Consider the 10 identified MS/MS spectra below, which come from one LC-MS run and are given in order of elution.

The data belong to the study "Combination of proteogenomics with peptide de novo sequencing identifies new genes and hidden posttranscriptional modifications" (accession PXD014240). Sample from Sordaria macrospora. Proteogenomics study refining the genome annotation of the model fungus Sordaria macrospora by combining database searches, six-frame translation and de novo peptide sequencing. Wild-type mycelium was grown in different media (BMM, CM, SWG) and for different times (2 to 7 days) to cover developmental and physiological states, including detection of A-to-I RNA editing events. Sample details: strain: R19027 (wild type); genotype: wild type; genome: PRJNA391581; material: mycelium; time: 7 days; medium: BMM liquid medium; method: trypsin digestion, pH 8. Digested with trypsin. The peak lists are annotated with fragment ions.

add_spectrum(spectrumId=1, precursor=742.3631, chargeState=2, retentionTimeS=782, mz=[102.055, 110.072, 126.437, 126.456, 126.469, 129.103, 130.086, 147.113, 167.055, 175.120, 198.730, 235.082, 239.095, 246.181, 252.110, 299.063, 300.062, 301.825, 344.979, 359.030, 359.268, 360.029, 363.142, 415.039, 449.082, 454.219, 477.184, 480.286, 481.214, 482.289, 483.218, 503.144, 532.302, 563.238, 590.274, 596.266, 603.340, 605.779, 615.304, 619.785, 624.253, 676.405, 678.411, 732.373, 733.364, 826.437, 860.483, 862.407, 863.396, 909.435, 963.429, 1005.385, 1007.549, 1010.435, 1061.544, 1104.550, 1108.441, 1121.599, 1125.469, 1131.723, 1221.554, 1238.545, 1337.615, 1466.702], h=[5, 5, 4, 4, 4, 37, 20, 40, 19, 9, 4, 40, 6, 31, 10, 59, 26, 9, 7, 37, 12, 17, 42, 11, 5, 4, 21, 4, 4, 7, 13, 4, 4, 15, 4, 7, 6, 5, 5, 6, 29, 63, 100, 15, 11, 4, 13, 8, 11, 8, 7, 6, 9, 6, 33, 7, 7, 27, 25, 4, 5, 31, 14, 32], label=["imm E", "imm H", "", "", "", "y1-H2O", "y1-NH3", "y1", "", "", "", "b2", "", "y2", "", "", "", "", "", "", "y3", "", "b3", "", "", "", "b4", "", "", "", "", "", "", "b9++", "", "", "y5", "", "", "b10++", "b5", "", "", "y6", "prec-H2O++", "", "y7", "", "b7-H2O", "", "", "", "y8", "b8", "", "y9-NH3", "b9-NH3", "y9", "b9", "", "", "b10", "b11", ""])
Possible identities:
1. D[Dehydrated]HQNFKEEDIVK, probability 90%
Organism: Sordaria macrospora

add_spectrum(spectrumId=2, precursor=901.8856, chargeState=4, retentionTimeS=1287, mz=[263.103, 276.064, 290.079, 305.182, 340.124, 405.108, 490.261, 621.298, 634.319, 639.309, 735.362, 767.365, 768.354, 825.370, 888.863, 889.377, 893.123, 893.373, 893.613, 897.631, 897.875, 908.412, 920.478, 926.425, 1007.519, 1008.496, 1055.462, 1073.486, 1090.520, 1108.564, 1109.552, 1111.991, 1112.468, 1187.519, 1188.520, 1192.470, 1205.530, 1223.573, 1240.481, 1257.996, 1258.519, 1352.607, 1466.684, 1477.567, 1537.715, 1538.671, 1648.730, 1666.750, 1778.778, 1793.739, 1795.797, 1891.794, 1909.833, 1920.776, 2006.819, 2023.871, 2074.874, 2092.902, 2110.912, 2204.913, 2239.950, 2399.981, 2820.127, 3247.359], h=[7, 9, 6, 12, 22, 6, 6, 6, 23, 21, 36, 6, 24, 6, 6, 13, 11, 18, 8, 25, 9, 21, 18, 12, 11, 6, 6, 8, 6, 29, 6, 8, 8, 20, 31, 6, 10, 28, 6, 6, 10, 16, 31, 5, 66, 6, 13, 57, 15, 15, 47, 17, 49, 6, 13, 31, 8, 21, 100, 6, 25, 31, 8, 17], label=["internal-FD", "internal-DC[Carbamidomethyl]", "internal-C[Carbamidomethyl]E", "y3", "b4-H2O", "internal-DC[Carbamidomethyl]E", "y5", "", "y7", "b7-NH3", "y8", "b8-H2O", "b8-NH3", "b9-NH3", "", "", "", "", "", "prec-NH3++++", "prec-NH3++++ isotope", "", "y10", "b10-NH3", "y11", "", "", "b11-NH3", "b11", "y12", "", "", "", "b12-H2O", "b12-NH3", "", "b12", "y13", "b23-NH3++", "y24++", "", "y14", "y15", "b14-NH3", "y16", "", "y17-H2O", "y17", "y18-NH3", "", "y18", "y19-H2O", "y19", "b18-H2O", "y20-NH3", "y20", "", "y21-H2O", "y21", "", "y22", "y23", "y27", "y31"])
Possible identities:
1. QGGN[Deamidated]GKIEGTFDC[Carbamidomethyl]ESNNEEANEDTSGKTGSGQGTK, probability 98%
Organism: Sordaria macrospora

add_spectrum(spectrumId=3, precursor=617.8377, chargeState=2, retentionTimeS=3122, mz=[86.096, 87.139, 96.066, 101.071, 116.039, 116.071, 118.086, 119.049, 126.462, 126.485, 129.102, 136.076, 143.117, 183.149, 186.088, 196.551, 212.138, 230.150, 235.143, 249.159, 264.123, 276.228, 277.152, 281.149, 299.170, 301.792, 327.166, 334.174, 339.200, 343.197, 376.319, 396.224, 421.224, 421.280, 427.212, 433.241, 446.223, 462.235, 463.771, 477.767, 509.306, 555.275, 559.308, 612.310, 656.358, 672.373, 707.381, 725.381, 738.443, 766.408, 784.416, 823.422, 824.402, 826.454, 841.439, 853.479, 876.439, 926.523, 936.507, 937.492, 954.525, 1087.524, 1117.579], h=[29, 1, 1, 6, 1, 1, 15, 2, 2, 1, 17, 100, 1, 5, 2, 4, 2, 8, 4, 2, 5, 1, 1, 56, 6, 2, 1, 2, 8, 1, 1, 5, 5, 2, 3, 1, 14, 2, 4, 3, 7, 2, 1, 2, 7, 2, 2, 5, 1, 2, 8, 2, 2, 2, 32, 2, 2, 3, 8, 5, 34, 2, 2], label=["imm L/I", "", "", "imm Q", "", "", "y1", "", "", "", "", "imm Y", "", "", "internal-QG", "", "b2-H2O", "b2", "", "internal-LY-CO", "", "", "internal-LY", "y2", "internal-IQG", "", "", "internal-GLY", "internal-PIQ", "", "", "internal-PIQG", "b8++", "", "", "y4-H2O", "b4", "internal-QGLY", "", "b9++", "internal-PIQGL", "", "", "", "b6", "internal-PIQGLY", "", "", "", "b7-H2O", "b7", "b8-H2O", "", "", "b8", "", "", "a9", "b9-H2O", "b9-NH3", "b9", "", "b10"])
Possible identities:
1. TKTDPIQGLYV, probability 98%
Organism: Sordaria macrospora

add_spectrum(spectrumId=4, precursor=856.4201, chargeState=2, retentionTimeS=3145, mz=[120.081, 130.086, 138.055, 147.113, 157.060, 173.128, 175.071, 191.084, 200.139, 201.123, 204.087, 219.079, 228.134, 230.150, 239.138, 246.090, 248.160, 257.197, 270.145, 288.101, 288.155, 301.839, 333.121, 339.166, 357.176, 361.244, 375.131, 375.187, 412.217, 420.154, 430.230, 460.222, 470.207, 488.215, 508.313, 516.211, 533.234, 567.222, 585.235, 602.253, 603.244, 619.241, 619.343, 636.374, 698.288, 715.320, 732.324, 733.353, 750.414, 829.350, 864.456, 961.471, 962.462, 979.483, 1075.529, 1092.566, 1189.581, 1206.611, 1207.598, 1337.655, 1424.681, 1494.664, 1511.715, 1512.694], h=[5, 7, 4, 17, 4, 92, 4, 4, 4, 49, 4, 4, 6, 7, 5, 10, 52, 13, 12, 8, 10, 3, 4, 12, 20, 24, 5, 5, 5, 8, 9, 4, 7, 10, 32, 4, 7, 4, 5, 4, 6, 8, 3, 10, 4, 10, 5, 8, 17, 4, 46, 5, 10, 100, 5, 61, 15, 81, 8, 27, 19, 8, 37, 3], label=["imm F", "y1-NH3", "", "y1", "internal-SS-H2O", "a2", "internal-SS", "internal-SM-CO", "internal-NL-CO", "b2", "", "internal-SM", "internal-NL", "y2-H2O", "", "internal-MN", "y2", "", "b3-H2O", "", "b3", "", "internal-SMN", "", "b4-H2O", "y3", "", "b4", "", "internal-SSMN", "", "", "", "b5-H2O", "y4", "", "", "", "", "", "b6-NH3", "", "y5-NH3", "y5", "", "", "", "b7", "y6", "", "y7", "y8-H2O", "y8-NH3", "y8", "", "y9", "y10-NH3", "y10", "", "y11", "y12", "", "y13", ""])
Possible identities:
1. SISSMNLDNNQFITK, probability 99%
Organism: Sordaria macrospora

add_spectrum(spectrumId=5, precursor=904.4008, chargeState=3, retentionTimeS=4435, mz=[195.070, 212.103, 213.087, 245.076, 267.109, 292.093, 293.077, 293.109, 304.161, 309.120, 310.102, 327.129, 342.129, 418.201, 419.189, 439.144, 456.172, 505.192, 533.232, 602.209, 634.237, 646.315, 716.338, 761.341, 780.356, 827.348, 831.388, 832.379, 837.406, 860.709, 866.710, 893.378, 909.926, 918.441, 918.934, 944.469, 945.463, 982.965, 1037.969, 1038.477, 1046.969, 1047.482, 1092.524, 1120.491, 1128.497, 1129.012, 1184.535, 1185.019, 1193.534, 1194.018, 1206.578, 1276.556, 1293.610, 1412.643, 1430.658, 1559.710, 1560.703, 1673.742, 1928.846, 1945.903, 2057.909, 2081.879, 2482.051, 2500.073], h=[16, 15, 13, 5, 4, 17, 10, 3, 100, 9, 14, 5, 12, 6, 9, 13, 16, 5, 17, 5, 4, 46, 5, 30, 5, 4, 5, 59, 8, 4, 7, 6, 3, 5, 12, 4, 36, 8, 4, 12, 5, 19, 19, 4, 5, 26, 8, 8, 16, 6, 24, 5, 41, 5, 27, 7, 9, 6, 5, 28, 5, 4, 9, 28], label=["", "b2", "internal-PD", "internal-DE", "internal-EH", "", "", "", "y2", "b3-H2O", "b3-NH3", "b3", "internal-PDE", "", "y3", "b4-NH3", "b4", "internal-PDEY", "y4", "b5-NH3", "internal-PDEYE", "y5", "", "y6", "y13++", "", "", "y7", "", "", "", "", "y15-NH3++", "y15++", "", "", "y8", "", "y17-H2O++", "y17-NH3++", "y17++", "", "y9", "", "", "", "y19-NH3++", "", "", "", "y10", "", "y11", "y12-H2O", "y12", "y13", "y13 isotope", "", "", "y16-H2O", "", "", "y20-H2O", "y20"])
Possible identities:
1. NPDEYEQYLEHSNFLADINN[Deamidated]ER, probability 95%
Organism: Sordaria macrospora

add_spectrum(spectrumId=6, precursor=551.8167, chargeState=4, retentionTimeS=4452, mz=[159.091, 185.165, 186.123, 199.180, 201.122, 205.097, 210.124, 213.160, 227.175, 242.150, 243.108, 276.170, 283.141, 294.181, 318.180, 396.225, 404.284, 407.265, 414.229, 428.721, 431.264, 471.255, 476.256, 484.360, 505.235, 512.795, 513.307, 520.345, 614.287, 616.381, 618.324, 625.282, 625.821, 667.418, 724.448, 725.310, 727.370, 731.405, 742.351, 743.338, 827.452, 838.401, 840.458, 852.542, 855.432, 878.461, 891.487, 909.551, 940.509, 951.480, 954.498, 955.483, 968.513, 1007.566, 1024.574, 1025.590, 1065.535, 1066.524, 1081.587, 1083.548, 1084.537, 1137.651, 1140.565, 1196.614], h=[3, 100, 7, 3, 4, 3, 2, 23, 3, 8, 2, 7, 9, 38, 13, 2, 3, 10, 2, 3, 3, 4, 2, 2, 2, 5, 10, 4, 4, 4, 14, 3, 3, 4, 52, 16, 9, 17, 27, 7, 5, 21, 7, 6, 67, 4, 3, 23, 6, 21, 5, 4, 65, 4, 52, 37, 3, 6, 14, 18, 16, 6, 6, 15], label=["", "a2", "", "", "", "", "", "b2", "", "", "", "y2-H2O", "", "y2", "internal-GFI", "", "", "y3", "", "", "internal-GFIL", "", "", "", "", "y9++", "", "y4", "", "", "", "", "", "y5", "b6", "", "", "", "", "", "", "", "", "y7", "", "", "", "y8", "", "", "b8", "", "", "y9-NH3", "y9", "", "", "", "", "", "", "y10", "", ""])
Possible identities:
1. VLQNLRDDLLN[Deamidated]GKGFILFK, probability 90%
Organism: Sordaria macrospora

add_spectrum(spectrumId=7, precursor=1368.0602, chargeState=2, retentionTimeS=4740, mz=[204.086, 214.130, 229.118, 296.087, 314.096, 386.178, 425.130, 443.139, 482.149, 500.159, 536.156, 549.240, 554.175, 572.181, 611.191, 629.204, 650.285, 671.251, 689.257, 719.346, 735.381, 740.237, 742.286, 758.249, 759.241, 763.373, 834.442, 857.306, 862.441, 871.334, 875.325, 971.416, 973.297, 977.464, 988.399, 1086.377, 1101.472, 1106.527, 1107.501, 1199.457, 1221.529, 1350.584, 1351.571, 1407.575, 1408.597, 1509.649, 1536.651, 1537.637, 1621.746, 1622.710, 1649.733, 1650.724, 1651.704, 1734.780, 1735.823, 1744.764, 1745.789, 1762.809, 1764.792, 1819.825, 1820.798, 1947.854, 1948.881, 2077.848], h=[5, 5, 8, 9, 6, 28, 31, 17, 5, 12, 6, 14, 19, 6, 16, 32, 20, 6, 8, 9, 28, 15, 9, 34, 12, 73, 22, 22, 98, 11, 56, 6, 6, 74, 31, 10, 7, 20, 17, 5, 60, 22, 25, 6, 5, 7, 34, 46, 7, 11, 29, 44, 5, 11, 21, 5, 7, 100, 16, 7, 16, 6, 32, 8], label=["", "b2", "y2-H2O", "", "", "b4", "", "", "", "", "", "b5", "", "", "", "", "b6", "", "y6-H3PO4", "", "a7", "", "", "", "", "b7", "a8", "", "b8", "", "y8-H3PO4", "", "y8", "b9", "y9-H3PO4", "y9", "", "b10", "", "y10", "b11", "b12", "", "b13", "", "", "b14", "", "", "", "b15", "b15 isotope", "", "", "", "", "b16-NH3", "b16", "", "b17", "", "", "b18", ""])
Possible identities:
1. GRGDYTIVDEDEGELLGEES[Phospho]DEEV, probability 90%
Organism: Sordaria macrospora

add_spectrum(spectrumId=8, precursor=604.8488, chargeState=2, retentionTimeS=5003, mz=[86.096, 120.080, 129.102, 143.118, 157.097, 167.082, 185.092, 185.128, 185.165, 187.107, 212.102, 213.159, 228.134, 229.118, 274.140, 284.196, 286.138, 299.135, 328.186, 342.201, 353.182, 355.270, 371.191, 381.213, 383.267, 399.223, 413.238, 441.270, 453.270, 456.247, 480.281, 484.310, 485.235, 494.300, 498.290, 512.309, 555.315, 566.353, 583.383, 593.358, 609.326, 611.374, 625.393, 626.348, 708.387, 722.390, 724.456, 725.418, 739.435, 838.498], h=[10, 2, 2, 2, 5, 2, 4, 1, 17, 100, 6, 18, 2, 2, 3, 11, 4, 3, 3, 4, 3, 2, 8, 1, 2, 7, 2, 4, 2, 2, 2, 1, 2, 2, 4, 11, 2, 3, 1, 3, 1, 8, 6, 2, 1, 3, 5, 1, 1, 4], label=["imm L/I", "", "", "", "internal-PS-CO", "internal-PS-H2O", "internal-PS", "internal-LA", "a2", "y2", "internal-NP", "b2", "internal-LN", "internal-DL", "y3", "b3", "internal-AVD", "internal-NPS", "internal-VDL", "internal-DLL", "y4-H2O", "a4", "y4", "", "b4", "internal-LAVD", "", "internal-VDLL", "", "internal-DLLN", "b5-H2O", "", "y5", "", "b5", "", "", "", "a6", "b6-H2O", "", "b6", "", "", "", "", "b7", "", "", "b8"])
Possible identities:
1. VLAVDLLNPSPA, probability 99%
Organism: Sordaria macrospora

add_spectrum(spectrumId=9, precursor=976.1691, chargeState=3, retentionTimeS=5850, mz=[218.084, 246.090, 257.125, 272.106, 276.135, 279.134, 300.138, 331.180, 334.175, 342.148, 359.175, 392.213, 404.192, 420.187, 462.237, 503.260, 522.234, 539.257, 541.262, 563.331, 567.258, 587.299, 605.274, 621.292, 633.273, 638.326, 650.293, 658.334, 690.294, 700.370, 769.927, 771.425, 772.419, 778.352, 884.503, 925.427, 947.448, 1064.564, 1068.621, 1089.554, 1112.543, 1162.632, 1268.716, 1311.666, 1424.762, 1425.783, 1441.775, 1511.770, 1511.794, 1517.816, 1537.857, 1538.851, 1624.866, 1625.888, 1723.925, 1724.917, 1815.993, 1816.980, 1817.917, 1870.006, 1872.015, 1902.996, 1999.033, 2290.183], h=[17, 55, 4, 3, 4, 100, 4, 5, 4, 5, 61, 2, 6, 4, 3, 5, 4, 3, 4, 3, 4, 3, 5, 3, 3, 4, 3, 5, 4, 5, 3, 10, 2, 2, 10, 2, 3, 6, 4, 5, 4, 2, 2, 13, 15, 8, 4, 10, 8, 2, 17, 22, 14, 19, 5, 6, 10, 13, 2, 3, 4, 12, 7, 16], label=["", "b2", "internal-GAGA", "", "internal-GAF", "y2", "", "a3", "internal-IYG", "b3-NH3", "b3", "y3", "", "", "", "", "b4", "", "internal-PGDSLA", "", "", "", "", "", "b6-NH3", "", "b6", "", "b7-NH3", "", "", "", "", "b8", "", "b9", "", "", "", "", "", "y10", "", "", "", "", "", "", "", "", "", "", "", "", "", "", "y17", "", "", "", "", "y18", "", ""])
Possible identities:
1. NMIYGAGAFVSPGDSLAIIAHHAQLIPY, probability 90%
Organism: Sordaria macrospora

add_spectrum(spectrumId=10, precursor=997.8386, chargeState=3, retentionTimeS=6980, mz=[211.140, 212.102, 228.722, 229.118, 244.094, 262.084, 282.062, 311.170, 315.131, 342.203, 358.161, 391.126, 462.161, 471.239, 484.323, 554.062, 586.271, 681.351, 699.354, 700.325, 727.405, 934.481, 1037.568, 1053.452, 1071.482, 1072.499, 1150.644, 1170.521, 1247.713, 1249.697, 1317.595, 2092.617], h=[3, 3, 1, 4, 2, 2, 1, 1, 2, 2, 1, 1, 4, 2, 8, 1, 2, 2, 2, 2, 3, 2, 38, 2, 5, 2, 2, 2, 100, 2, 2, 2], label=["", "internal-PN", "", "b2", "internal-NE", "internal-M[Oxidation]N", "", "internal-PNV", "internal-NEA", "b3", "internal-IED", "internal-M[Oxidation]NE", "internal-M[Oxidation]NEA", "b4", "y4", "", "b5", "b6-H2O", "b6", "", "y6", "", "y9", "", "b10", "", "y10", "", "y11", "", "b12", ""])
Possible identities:
1. N[Deamidated]LIEDLGDEAVM[Oxidation]NEAIPLPNVNEPVLR, probability 85%
Organism: Sordaria macrospora